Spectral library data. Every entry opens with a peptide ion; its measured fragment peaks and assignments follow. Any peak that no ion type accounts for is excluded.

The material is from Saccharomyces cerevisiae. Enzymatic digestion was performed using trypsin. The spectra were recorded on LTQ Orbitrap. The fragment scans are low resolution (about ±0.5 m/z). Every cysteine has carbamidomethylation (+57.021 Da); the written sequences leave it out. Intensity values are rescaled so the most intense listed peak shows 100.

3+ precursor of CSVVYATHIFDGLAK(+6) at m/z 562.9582
BEGIN PEAKS
720.66=100 [y13²⁺]
621.60=73 [y11²⁺]
670.88=70 [y12²⁺]
539.76=29 [y10²⁺]
769.36=19 [y7]
656.27=17 [y6]
347.26=16 [b3]
394.32=12 [y4]
453.75=11 [y8²⁺]
504.44=10 [y9²⁺]
446.18=8 [b4]
509.28=8 [y5]
248.19=7 [b2]
657.35=6 [y6 M+1]
395.38=4 [y4 M+1]
END PEAKS
How sure: high, 99%